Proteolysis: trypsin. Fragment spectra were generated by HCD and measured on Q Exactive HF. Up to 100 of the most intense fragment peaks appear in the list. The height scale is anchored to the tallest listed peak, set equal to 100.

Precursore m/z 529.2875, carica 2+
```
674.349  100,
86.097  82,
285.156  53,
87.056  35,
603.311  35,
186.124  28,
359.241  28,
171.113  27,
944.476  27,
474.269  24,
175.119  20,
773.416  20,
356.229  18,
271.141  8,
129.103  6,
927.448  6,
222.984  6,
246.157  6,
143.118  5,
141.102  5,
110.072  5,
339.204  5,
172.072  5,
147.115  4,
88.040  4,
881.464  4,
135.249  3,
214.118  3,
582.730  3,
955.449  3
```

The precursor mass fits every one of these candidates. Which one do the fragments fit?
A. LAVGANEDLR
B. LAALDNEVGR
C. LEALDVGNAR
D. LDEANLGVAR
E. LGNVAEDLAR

Answer: E (LGNVAEDLAR).

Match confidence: confident
Annotated peaks:
- 674.35: y6+
- 86.10: imm. L/I
- 285.16: b3+
- 87.06: imm. N
- 603.31: y5+
- 186.12: int(NV-CO)
- 359.24: y3+
- 171.11: b2+
- 944.48: y9+
- 474.27: y4+
- 175.12: y1+
- 773.42: y7+
- 271.14: int(GNV)
- 927.45: y9-NH3+
- 246.16: y2+
- 143.12: a2+
- 172.07: int(GN)
- 88.04: imm. D
- 214.12: int(NV)